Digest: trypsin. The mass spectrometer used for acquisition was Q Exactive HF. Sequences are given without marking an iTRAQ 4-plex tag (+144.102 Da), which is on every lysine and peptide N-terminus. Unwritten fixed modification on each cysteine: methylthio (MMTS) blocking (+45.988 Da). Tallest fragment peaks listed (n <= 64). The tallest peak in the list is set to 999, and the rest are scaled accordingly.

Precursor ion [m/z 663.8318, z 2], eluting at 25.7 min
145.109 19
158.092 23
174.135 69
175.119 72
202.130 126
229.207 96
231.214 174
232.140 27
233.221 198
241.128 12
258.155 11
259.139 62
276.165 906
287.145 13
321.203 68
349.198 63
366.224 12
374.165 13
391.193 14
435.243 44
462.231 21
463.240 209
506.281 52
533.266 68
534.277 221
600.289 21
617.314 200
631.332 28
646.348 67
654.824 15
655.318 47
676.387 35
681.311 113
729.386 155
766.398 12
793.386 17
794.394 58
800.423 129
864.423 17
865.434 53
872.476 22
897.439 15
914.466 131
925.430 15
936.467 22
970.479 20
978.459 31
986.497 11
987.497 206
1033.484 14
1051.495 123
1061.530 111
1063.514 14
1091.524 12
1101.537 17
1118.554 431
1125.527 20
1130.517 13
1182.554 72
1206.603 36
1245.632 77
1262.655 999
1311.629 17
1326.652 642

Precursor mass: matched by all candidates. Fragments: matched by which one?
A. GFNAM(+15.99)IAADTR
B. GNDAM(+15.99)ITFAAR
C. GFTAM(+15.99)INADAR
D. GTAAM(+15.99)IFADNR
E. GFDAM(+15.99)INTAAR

Answer: A

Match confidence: secure
Fragment assignments: 145.109 [tag ion], 158.092 [y1-17], 174.135 [a1], 175.119 [y1], 202.130 [b1], 258.155 [y2-18], 259.139 [y2-17], 276.165 [y2], 321.203 [a2], 349.198 [b2], 374.165 [y3-17], 391.193 [y3], 435.243 [a3], 462.231 [y4], 463.240 [b3], 506.281 [a4], 533.266 [y5], 534.277 [b4], 617.314 [b5-64], 646.348 [y6], 654.824 [parent-18^2], 655.318 [parent-17^2], 681.311 [b5], 729.386 [y7-64], 766.398 [a6], 793.386 [y7], 794.394 [b6], 800.423 [y8-64], 864.423 [y8], 865.434 [b7], 872.476 [b8-64], 914.466 [y9-64], 936.467 [b8], 978.459 [y9], 987.497 [b9-64], 1033.484 [b9-18], 1051.495 [b9], 1061.530 [y10-64], 1125.527 [y10], 1326.652 [parent]